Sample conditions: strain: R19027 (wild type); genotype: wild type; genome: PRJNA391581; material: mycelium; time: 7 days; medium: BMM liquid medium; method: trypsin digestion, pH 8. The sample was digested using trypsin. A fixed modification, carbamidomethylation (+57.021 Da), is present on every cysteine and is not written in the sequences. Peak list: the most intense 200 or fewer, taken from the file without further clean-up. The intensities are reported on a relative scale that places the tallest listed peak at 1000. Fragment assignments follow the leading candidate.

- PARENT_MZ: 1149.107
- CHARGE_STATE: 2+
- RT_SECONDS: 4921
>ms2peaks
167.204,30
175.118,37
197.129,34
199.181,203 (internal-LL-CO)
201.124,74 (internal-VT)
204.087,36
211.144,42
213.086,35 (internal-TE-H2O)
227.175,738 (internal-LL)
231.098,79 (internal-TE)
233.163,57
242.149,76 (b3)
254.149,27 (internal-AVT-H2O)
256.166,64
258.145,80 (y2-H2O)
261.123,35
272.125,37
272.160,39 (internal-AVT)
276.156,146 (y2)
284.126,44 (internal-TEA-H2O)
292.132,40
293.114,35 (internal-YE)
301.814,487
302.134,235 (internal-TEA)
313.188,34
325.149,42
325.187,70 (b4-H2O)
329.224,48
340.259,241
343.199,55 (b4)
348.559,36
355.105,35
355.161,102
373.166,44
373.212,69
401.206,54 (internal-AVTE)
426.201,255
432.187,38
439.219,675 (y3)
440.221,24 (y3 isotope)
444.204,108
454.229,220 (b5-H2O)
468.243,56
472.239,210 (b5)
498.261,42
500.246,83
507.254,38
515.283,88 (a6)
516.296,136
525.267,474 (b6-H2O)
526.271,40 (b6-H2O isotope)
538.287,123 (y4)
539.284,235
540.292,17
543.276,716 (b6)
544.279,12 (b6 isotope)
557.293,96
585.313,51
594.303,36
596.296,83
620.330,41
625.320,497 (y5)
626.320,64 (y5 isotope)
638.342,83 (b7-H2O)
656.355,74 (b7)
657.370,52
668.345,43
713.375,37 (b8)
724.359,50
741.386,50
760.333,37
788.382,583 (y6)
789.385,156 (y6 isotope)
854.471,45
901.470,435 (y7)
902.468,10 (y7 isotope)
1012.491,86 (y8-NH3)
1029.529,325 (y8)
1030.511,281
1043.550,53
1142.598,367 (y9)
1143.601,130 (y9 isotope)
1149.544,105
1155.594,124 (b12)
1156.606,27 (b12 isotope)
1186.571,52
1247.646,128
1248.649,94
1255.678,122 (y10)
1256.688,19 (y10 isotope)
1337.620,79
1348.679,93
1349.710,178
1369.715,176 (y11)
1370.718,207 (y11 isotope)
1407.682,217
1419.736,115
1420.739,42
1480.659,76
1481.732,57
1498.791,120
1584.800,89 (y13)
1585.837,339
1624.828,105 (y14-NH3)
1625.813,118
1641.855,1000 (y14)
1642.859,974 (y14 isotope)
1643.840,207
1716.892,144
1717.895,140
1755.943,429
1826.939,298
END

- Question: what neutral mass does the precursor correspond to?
  2296.199 Da, obtained as 2 × (m/z − 1.00728).

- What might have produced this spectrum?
  - AAVTEAIGSQNLLQIYSVYEK | 99%